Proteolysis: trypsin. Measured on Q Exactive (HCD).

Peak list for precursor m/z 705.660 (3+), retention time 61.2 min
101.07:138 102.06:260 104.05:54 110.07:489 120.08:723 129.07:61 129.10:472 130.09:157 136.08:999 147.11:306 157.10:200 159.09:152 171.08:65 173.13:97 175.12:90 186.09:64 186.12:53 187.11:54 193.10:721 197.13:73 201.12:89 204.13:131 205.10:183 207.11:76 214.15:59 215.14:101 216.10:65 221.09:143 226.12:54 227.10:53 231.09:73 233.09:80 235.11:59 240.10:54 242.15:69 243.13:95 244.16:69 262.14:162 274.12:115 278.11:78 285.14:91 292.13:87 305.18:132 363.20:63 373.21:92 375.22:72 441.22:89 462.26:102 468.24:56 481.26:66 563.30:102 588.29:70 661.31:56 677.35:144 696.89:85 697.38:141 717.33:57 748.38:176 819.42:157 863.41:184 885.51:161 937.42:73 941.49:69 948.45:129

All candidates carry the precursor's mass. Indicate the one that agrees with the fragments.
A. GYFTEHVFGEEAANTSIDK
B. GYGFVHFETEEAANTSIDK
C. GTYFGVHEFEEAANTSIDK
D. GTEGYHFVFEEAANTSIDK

The answer is B, GYGFVHFETEEAANTSIDK. b and y ions matched: 10 for A, 13 for B, 9 for C and 9 for D.

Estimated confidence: very strong
Matched peaks: imm. E 102.06; imm. H 110.07; imm. F 120.08; y1-H2O 129.10; y1-NH3 130.09; imm. Y 136.08; y1 147.11; internal SI-CO 173.13; internal AN 186.09; a2 193.10; internal SI 201.12; internal NT 216.10; b2 221.09; y2 262.14; b3 278.11; y3 375.22; internal GFVH 441.22; y4 462.26; y5 563.30; b6 661.31; y6 677.35; y7 748.38; y8 819.42; b8 937.42; y9 948.45